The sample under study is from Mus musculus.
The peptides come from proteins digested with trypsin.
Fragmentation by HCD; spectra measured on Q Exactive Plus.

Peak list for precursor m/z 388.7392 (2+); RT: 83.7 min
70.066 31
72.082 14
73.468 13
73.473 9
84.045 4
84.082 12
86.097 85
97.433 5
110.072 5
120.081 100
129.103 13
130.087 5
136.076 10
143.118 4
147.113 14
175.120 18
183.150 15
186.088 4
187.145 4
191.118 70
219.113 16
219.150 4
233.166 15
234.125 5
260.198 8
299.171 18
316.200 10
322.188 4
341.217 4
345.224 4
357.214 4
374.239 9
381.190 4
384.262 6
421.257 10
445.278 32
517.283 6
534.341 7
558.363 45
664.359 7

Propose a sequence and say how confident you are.
AFIANLK 99%

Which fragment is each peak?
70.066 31 none
72.082 14 none
73.468 13 none
73.473 9 none
84.045 4 none
84.082 12 imm. K-17
86.097 85 imm. L/I
97.433 5 none
110.072 5 none
120.081 100 imm. F
129.103 13 y_1-18
130.087 5 y_1-17
136.076 10 none
143.118 4 none
147.113 14 y_1
175.120 18 none
183.150 15 none
186.088 4 int(AN)
187.145 4 none
191.118 70 a_2
219.113 16 b_2
219.150 4 none
233.166 15 none
234.125 5 none
260.198 8 y_2
299.171 18 int(IAN)
316.200 10 none
322.188 4 none
341.217 4 none
345.224 4 none
357.214 4 y_3-17
374.239 9 y_3
381.190 4 none
384.262 6 none
421.257 10 none
445.278 32 y_4
517.283 6 b_5
534.341 7 none
558.363 45 y_5
664.359 7 none

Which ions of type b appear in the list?
b2 and b5.

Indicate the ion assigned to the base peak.
That's imm. F at m/z 120.081, in other words the immonium ion of phenylalanine.

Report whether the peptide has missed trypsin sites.
Missed sites: 0.